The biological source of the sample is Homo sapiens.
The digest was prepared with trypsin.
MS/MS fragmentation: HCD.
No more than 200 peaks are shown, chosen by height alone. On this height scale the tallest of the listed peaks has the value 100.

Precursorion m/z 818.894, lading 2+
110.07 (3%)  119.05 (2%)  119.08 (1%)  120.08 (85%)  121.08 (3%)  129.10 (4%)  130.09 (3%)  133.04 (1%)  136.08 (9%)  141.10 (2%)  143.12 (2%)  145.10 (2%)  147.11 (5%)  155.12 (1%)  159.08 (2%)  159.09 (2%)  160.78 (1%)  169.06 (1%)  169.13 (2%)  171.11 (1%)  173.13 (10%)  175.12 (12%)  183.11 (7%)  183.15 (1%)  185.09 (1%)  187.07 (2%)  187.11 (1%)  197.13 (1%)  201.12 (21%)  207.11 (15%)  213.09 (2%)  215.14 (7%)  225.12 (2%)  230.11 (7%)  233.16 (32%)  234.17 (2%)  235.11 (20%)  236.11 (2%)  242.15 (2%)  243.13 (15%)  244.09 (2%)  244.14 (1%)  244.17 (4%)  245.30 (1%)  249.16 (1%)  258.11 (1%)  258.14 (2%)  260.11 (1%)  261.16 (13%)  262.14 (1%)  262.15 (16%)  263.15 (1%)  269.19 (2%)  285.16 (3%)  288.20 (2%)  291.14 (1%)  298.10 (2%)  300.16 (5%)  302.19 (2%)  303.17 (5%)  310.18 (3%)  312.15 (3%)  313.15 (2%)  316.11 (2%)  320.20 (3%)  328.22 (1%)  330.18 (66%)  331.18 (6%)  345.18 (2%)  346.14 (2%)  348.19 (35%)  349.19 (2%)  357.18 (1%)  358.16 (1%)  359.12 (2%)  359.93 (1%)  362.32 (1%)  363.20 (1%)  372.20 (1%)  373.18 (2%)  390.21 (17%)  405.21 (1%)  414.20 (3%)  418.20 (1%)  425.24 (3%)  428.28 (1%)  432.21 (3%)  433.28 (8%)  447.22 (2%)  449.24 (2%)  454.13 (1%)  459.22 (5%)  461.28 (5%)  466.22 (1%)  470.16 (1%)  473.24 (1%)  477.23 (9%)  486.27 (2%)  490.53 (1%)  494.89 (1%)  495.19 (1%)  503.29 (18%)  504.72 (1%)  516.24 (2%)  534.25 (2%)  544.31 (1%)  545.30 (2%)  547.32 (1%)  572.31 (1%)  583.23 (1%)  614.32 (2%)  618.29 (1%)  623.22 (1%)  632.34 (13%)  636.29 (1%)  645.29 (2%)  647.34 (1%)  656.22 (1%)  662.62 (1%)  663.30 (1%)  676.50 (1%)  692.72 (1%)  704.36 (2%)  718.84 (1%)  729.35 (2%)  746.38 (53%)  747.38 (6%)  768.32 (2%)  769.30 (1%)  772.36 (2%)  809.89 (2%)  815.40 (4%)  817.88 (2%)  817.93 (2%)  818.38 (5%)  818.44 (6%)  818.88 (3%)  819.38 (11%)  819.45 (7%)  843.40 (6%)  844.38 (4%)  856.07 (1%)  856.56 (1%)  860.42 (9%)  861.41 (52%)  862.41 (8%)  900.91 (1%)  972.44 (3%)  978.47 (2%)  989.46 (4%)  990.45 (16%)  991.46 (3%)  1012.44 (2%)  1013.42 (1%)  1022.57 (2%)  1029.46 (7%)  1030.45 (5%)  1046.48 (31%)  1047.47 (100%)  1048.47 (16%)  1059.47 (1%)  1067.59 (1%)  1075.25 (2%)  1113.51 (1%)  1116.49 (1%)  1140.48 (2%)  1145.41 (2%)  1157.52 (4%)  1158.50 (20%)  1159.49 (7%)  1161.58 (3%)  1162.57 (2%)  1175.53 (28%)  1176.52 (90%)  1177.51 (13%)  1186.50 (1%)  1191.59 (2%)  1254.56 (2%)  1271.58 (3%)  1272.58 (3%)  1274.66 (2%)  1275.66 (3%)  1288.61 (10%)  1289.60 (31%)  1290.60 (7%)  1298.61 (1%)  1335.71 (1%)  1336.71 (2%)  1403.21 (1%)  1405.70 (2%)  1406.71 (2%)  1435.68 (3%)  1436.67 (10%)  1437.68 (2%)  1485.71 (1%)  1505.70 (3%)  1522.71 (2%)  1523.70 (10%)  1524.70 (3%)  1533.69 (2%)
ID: ISFLEGEN(deam)NELQSR, probability 0.99
PTMs: deamidation on N8
Chemical formula: C69H109N19O27
Calculated monoisotopic mass: 1635.7740 Da
Matched intensity: 74%
Bond coverage: 13 of 13
Source protein: Myocardial zonula adherens protein (MYZAP, P0CAP1)
Species: Homo sapiens
Observed mass: 1635.773 Da
Residues whose order the peaks leave open: none
Fragment matches:
175.12	y(1)+ +R
262.15	y(2)+ +S
390.21	y(3)+ +Q
503.29	y(4)+ +L
632.34	y(5)+ +E
746.38	y(6)+ +N
861.41	y(7)+ +N(deam)
990.45	y(8)+ +E
1047.47	y(9)+ +G
1176.52	y(10)+ +E
1289.60	y(11)+ +L
1436.67	y(12)+ +F
1523.70	y(13)+ +S
201.12	b(2)+ +IS
348.19	b(3)+ +F
461.28	b(4)+ +L
647.34	b(6)+ +EG
244.14	y(2)-H2O+
372.20	y(3)-H2O+
373.18	y(3)-NH3+
486.27	y(4)-NH3+
614.32	y(5)-H2O+
729.35	y(6)-NH3+
843.40	y(7)-H2O+
844.38	y(7)-NH3+
972.44	y(8)-H2O+
1029.46	y(9)-H2O+
1158.50	y(10)-H2O+
1271.58	y(11)-H2O+
1272.58	y(11)-NH3+
636.29	y(11)-H2O++
183.11	b(2)-H2O+
330.18	b(3)-H2O+
572.31	b(5)-H2O+
1116.49	b(10)-H2O+
173.13	a(2)+
320.20	a(3)+
433.28	a(4)+
809.89	precursor-H2O++
159.08	int EG-CO
169.06	int EG-H2O
187.07	int EG
207.11	int SF-CO
215.14	int LE-CO
225.12	int LE-H2O
233.16	int FL-CO
235.11	int SF
242.15	int LQ
243.13	int LE
244.09	int NE
261.16	int FL
298.10	int EGE-H2O
300.16	int LEG
316.11	int EGE
357.18	int NEL
359.12	int EN(deam)N
447.22	int FLEG
477.23	int SFLE
120.08	immonium F
121.08	immonium F isotope
234.17	int FL-CO isotope
236.11	int SF isotope
263.15	y(2)+ isotope
331.18	b(3)-H2O+ isotope
349.19	b(3)+ isotope
747.38	y(6)+ isotope
862.41	y(7)+ isotope
991.46	y(8)+ isotope
1030.45	y(9)-H2O+ isotope
1048.47	y(9)+ isotope
1177.51	y(10)+ isotope
1290.60	y(11)+ isotope
1437.68	y(12)+ isotope
1524.70	y(13)+ isotope